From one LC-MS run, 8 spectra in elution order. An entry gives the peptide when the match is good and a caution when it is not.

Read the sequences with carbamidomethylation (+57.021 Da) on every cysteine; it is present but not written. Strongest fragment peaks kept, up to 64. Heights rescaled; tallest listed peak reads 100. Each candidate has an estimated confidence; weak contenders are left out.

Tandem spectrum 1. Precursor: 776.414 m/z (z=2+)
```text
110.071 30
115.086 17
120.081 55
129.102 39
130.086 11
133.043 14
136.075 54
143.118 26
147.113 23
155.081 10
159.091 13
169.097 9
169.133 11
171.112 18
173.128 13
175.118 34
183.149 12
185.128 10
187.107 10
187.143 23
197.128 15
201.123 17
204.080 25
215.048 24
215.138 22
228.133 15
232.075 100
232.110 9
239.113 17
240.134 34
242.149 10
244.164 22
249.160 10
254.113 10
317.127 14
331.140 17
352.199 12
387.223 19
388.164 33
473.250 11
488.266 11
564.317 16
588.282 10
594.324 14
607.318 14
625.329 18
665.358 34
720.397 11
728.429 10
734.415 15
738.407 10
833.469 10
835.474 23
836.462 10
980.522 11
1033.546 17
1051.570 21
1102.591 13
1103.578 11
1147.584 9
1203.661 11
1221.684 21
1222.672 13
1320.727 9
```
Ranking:
1) ACVGIAEIIHTPGTI (confidence 99%)
Peak labels:
```text
110.071 30 = imm(H)
115.086 17 = ?
120.081 55 = ?
129.102 39 = ?
130.086 11 = ?
133.043 14 = imm(C(cam))
136.075 54 = ?
143.118 26 = ?
147.113 23 = ?
155.081 10 = ?
159.091 13 = ?
169.097 9 = ?
169.133 11 = ?
171.112 18 = ?
173.128 13 = ?
175.118 34 = ?
183.149 12 = ?
185.128 10 = ?
187.107 10 = ?
187.143 23 = ?
197.128 15 = ?
201.123 17 = ?
204.080 25 = a_2+
215.048 24 = ?
215.138 22 = y_2-H2O+
228.133 15 = ?
232.075 100 = b_2+
232.110 9 = ?
239.113 17 = ?
240.134 34 = ?
242.149 10 = int. GIA
244.164 22 = ?
249.160 10 = ?
254.113 10 = ?
317.127 14 = int. CVG
331.140 17 = b_3+
352.199 12 = ?
387.223 19 = y_4+
388.164 33 = b_4+
473.250 11 = ?
488.266 11 = y_5+
564.317 16 = ?
588.282 10 = ?
594.324 14 = ?
607.318 14 = y_6-H2O+
625.329 18 = y_6+
665.358 34 = ?
720.397 11 = y_7-H2O+
728.429 10 = ?
734.415 15 = ?
738.407 10 = y_7+
833.469 10 = y_8-H2O+
835.474 23 = ?
836.462 10 = ?
980.522 11 = y_9+
1033.546 17 = y_10-H2O+
1051.570 21 = y_10+
1102.591 13 = ?
1103.578 11 = ?
1147.584 9 = b_11-H2O+
1203.661 11 = y_12-H2O+
1221.684 21 = y_12+
1222.672 13 = ?
1320.727 9 = y_13+
```

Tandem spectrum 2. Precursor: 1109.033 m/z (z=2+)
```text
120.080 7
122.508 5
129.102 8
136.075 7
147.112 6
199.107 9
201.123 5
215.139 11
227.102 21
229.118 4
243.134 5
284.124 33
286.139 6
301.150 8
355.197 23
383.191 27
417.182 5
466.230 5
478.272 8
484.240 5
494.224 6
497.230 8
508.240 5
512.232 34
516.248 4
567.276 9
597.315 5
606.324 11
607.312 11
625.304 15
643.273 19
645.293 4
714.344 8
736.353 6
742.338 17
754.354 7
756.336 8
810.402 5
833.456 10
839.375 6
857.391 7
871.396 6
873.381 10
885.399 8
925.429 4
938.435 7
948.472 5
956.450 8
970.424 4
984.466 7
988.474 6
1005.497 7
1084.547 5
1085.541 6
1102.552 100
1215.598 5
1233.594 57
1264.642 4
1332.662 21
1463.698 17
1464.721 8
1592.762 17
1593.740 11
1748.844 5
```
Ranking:
1) ELPEGVEMVMPGDNIQMTVK (confidence 99%)
Peak labels:
```text
120.080 7 = ?
122.508 5 = ?
129.102 8 = y_1-H2O+
136.075 7 = ?
147.112 6 = y_1+
199.107 9 = int. PE-CO
201.123 5 = int. TV
215.139 11 = a_2+
227.102 21 = int. PE
229.118 4 = int. VE
243.134 5 = b_2+
284.124 33 = int. PEG
286.139 6 = int. EGV
301.150 8 = ?
355.197 23 = ?
383.191 27 = int. PEGV
417.182 5 = int. GVEM
466.230 5 = ?
478.272 8 = y_4+
484.240 5 = ?
494.224 6 = ?
497.230 8 = int. PGDNI
508.240 5 = b_5-H2O+
512.232 34 = int. PEGVE
516.248 4 = ?
567.276 9 = ?
597.315 5 = ?
606.324 11 = y_5+
607.312 11 = b_6-H2O+
625.304 15 = ?
643.273 19 = int. PEGVEM
645.293 4 = ?
714.344 8 = ?
736.353 6 = b_7-H2O+
742.338 17 = ?
754.354 7 = b_7+
756.336 8 = ?
810.402 5 = ?
833.456 10 = y_7+
839.375 6 = ?
857.391 7 = ?
871.396 6 = ?
873.381 10 = ?
885.399 8 = b_8+
925.429 4 = ?
938.435 7 = ?
948.472 5 = y_8+
956.450 8 = ?
970.424 4 = ?
984.466 7 = b_9+
988.474 6 = y_9-NH3+
1005.497 7 = y_9+
1084.547 5 = y_10-H2O+
1085.541 6 = y_10-NH3+
1102.552 100 = y_10+
1215.598 5 = y_11-H2O+
1233.594 57 = y_11+
1264.642 4 = ?
1332.662 21 = y_12+
1463.698 17 = y_13+
1464.721 8 = ?
1592.762 17 = y_14+
1593.740 11 = b_15-H2O+
1748.844 5 = y_16+
```

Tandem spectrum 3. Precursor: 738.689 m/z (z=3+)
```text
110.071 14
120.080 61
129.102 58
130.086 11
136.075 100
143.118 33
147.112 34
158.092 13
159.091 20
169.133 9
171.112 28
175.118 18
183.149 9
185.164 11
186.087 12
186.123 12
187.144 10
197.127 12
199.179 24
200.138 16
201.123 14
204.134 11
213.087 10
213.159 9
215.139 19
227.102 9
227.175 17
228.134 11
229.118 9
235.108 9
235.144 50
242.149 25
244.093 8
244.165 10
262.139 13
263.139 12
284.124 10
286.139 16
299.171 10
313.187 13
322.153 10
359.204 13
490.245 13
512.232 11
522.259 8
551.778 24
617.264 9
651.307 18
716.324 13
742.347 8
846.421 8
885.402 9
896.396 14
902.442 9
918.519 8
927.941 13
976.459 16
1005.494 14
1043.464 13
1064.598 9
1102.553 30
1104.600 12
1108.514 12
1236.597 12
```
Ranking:
1) VYPN[Deamidated]GFEAVKDFNLEVEDK (confidence 80%)
2) another sequence or form (confidence 20%)
Peak labels:
```text
110.071 14 = ?
120.080 61 = imm(F)
129.102 58 = y_1-H2O+
130.086 11 = y_1-NH3+
136.075 100 = imm(Y)
143.118 33 = ?
147.112 34 = y_1+
158.092 13 = ?
159.091 20 = ?
169.133 9 = ?
171.112 28 = ?
175.118 18 = ?
183.149 9 = ?
185.164 11 = ?
186.087 12 = ?
186.123 12 = ?
187.144 10 = ?
197.127 12 = ?
199.179 24 = ?
200.138 16 = ?
201.123 14 = ?
204.134 11 = ?
213.087 10 = ?
213.159 9 = ?
215.139 19 = ?
227.102 9 = ?
227.175 17 = ?
228.134 11 = ?
229.118 9 = ?
235.108 9 = ?
235.144 50 = a_2+
242.149 25 = ?
244.093 8 = ?
244.165 10 = ?
262.139 13 = y_2+
263.139 12 = b_2+
284.124 10 = ?
286.139 16 = ?
299.171 10 = ?
313.187 13 = ?
322.153 10 = ?
359.204 13 = ?
490.245 13 = y_4+
512.232 11 = ?
522.259 8 = ?
551.778 24 = ?
617.264 9 = ?
651.307 18 = ?
716.324 13 = ?
742.347 8 = ?
846.421 8 = y_7+
885.402 9 = ?
896.396 14 = ?
902.442 9 = ?
918.519 8 = ?
927.941 13 = y_16++
976.459 16 = y_17++
1005.494 14 = ?
1043.464 13 = ?
1064.598 9 = ?
1102.553 30 = ?
1104.600 12 = ?
1108.514 12 = y_9+
1236.597 12 = y_10+
```

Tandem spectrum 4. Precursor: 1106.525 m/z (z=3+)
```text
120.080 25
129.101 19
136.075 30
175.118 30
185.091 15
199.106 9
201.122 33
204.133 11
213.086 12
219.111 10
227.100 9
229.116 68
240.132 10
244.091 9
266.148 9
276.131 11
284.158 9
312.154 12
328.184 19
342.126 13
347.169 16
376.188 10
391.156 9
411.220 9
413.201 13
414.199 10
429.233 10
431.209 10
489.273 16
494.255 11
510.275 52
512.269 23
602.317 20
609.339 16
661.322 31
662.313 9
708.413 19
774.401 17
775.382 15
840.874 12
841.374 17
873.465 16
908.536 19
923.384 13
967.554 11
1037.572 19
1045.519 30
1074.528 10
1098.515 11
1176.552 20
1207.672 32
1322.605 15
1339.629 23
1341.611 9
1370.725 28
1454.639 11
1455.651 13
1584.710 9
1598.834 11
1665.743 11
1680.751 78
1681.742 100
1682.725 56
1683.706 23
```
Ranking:
1) LSGM[Oxidation]TGTADTEAYEFQDIYGLETVVVPTHR at M+1 (confidence 80%)
2) LSGM[Oxidation]TGTADTEAYEFQ[Deamidated]DIYGLETVVVPTHR (confidence 10%)
The 1 Da shift has two readings: isotope or deamidation.
Peak labels, taking the likeliest candidate:
```text
120.080 25 = imm(F)
129.101 19 = ?
136.075 30 = imm(Y)
175.118 30 = y_1+
185.091 15 = ?
199.106 9 = ?
201.122 33 = b_2+
204.133 11 = ?
213.086 12 = ?
219.111 10 = ?
227.100 9 = ?
229.116 68 = ?
240.132 10 = b_3-H2O+
244.091 9 = ?
266.148 9 = ?
276.131 11 = ?
284.158 9 = ?
312.154 12 = ?
328.184 19 = ?
342.126 13 = ?
347.169 16 = ?
376.188 10 = ?
391.156 9 = int. FQD
411.220 9 = ?
413.201 13 = ?
414.199 10 = ?
429.233 10 = int. ETVV
431.209 10 = ?
489.273 16 = ?
494.255 11 = ?
510.275 52 = y_4+
512.269 23 = ?
602.317 20 = ?
609.339 16 = y_5+
661.322 31 = ?
662.313 9 = ?
708.413 19 = y_6+
774.401 17 = ?
775.382 15 = ?
840.874 12 = ?
841.374 17 = ?
873.465 16 = ?
908.536 19 = y_8+
923.384 13 = ?
967.554 11 = ?
1037.572 19 = y_9+
1045.519 30 = ?
1074.528 10 = y_18-H2O++
1098.515 11 = ?
1176.552 20 = ?
1207.672 32 = y_11+
1322.605 15 = ?
1339.629 23 = ?
1341.611 9 = ?
1370.725 28 = y_12+
1454.639 11 = ?
1455.651 13 = ?
1584.710 9 = ?
1598.834 11 = y_14+
1665.743 11 = ?
1680.751 78 = ?
1681.742 100 = ?
1682.725 56 = ?
1683.706 23 = ?
```

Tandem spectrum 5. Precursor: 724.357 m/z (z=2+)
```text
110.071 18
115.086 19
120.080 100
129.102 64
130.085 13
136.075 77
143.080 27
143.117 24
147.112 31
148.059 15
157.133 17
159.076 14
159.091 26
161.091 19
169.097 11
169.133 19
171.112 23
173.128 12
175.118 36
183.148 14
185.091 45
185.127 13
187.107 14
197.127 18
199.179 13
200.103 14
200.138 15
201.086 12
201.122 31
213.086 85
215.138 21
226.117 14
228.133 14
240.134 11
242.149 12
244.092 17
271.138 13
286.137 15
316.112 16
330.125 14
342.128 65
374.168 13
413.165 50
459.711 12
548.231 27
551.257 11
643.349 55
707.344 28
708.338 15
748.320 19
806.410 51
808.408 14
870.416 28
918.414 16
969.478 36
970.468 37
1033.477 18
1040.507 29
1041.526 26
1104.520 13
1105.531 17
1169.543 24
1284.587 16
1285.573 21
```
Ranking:
1) VDDFAAEVAAQVAAA (confidence 80%)
2) another sequence or form (confidence 20%)
Peak labels:
```text
110.071 18 = ?
115.086 19 = ?
120.080 100 = imm(F)
129.102 64 = ?
130.085 13 = ?
136.075 77 = ?
143.080 27 = y_2-H2O+
143.117 24 = ?
147.112 31 = ?
148.059 15 = ?
157.133 17 = ?
159.076 14 = ?
159.091 26 = ?
161.091 19 = y_2+
169.097 11 = ?
169.133 19 = ?
171.112 23 = ?
173.128 12 = ?
175.118 36 = ?
183.148 14 = ?
185.091 45 = ?
185.127 13 = ?
187.107 14 = a_2+
197.127 18 = ?
199.179 13 = ?
200.103 14 = ?
200.138 15 = ?
201.086 12 = ?
201.122 31 = ?
213.086 85 = ?
215.138 21 = ?
226.117 14 = ?
228.133 14 = ?
240.134 11 = ?
242.149 12 = ?
244.092 17 = ?
271.138 13 = ?
286.137 15 = ?
316.112 16 = ?
330.125 14 = b_3+
342.128 65 = ?
374.168 13 = ?
413.165 50 = ?
459.711 12 = ?
548.231 27 = b_5+
551.257 11 = ?
643.349 55 = ?
707.344 28 = ?
708.338 15 = ?
748.320 19 = ?
806.410 51 = ?
808.408 14 = ?
870.416 28 = ?
918.414 16 = b_9+
969.478 36 = ?
970.468 37 = ?
1033.477 18 = ?
1040.507 29 = ?
1041.526 26 = ?
1104.520 13 = ?
1105.531 17 = ?
1169.543 24 = ?
1284.587 16 = ?
1285.573 21 = ?
```

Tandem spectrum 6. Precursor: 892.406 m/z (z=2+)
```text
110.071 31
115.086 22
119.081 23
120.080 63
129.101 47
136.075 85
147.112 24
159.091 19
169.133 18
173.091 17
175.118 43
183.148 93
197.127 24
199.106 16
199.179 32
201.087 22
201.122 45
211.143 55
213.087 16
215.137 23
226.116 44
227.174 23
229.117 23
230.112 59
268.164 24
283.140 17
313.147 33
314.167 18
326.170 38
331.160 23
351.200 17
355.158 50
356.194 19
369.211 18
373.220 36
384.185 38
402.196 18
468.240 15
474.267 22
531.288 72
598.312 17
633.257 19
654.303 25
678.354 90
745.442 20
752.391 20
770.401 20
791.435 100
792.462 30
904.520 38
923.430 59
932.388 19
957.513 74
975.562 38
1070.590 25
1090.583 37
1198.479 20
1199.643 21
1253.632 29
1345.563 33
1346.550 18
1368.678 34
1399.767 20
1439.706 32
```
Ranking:
1) DLPIFCDPNWDHAAL (confidence 75%)
2) another sequence or form (confidence 25%)
Peak labels:
```text
110.071 31 = imm(H)
115.086 22 = ?
119.081 23 = ?
120.080 63 = imm(F)
129.101 47 = ?
136.075 85 = ?
147.112 24 = ?
159.091 19 = imm(W)
169.133 18 = ?
173.091 17 = ?
175.118 43 = ?
183.148 93 = ?
197.127 24 = ?
199.106 16 = ?
199.179 32 = ?
201.087 22 = ?
201.122 45 = a_2+
211.143 55 = ?
213.087 16 = ?
215.137 23 = ?
226.116 44 = ?
227.174 23 = ?
229.117 23 = b_2+
230.112 59 = ?
268.164 24 = ?
283.140 17 = ?
313.147 33 = ?
314.167 18 = ?
326.170 38 = b_3+
331.160 23 = ?
351.200 17 = ?
355.158 50 = ?
356.194 19 = ?
369.211 18 = ?
373.220 36 = ?
384.185 38 = ?
402.196 18 = ?
468.240 15 = ?
474.267 22 = ?
531.288 72 = ?
598.312 17 = ?
633.257 19 = ?
654.303 25 = ?
678.354 90 = ?
745.442 20 = ?
752.391 20 = ?
770.401 20 = ?
791.435 100 = ?
792.462 30 = ?
904.520 38 = ?
923.430 59 = y_8+
932.388 19 = ?
957.513 74 = ?
975.562 38 = ?
1070.590 25 = ?
1090.583 37 = ?
1198.479 20 = y_10+
1199.643 21 = ?
1253.632 29 = ?
1345.563 33 = y_11+
1346.550 18 = ?
1368.678 34 = ?
1399.767 20 = ?
1439.706 32 = ?
```

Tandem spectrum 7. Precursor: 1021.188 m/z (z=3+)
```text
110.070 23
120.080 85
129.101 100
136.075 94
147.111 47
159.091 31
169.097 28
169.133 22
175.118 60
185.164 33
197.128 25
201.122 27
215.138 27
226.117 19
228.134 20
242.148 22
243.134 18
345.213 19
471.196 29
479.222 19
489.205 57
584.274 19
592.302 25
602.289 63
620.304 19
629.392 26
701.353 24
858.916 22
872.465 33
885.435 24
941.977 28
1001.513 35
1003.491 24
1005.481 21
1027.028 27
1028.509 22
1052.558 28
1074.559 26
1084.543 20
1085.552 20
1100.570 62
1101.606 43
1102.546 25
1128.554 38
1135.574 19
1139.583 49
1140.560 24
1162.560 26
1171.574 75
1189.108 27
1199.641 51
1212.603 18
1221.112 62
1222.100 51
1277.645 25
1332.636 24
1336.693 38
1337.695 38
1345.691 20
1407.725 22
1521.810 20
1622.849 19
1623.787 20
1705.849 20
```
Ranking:
1) GTGSGFIVSSDGIIM[Oxidation]TNAHVVEGADELIVR at M+1 (confidence 90%)
Peak labels:
```text
110.070 23 = imm(H)
120.080 85 = imm(F)
129.101 100 = ?
136.075 94 = ?
147.111 47 = ?
159.091 31 = ?
169.097 28 = ?
169.133 22 = ?
175.118 60 = y_1+
185.164 33 = ?
197.128 25 = ?
201.122 27 = ?
215.138 27 = ?
226.117 19 = ?
228.134 20 = ?
242.148 22 = ?
243.134 18 = ?
345.213 19 = ?
471.196 29 = ?
479.222 19 = ?
489.205 57 = b_6-H2O+
584.274 19 = ?
592.302 25 = a_7+
602.289 63 = b_7-H2O+
620.304 19 = b_7+
629.392 26 = y_5+
701.353 24 = b_8-H2O+
858.916 22 = ?
872.465 33 = y_8+
885.435 24 = y_16++
941.977 28 = y_17++
1001.513 35 = y_9+
1003.491 24 = ?
1005.481 21 = ?
1027.028 27 = y_19++
1028.509 22 = ?
1052.558 28 = ?
1074.559 26 = ?
1084.543 20 = y_20++
1085.552 20 = ?
1100.570 62 = y_10+
1101.606 43 = ?
1102.546 25 = ?
1128.554 38 = ?
1135.574 19 = ?
1139.583 49 = y_22-CH4SO++
1140.560 24 = ?
1162.560 26 = y_22-H2O++
1171.574 75 = y_22++
1189.108 27 = y_23-CH4SO++
1199.641 51 = y_11+
1212.603 18 = y_23-NH3++
1221.112 62 = y_23++
1222.100 51 = ?
1277.645 25 = y_24++
1332.636 24 = ?
1336.693 38 = y_12+
1337.695 38 = y_12+ isotope
1345.691 20 = ?
1407.725 22 = y_13+
1521.810 20 = ?
1622.849 19 = y_15+
1623.787 20 = ?
1705.849 20 = ?
```

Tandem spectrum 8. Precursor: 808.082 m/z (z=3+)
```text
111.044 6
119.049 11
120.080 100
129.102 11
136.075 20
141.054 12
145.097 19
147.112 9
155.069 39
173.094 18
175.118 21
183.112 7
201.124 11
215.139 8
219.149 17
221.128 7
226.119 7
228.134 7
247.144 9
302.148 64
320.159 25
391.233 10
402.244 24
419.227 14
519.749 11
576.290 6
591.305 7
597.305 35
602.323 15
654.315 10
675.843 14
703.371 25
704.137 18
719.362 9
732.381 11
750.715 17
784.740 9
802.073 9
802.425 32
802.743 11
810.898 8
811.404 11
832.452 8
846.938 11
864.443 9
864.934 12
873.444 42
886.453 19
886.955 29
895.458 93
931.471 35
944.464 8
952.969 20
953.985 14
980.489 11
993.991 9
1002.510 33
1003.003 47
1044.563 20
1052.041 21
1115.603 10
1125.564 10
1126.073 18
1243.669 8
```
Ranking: unknown

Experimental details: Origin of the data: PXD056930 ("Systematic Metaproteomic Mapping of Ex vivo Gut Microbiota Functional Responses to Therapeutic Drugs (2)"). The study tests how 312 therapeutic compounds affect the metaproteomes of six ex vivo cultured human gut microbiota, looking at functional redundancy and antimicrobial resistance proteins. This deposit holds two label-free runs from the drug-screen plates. Experimental condition: organism: human gut metagenome; material: feces (ex vivo cultured gut microbiota). Peptides were generated by digestion with trypsin. Instrument used: Orbitrap Exploris 480. Fragmentation used: HCD.